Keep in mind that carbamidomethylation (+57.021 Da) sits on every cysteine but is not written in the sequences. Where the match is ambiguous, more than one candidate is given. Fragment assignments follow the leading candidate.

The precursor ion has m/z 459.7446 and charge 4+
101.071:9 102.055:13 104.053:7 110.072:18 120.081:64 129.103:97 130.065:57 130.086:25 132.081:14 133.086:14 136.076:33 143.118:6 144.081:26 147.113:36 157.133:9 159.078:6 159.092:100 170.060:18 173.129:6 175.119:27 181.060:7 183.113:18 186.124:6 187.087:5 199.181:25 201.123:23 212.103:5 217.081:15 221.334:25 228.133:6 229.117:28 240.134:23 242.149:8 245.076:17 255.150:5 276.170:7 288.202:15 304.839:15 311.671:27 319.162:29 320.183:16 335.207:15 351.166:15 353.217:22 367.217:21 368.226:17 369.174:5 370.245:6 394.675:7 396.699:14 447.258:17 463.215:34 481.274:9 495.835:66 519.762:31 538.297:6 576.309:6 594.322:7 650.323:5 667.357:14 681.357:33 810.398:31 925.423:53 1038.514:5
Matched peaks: 147.113: y1 +K; 319.162: y3 +GD; 447.258: y4 +K; 594.322: y5 +F; 681.357: y6 +S; 810.398: y7 +E; 925.423: y8 +D; 463.215: y8(2+); 1038.514: y9 +L; 519.762: y9(2+); 576.309: y10(2+) +L; 129.103: y1-H2O; 130.086: y1-NH3; 396.699: y7-H2O(2+); 240.134: b2-H2O; 353.217: b3-H2O; 481.274: b4-H2O; 667.357: b5-H2O; 102.055: a1; 186.124: int. KG; 201.123: int. LD-CO; 217.081: int. ES; 229.117: int. LD; 242.149: int. LQ; 245.076: int. DE; 276.170: int. FK; 370.245: int. KLQ; 101.071: imm(Q); 120.081: imm(F); 159.092: imm(W)
Likeliest peptide: EKLQWLLDESFKGDK
Estimated confidence: 99%
Monoisotopic mass: 1834.9465 Da; Matched intensity: 58%; Bonds covered: 9 of 14; Observed mass: 1834.949 Da; Order not fixed by the main ion series: E1-W5, G13-D14

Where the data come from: The sample under study is from Homo sapiens. Recorded for this sample: material: liver tissue; method: LC-MS/MS, Q Exactive HF. The digestion used trypsin. Precursors were fragmented using HCD.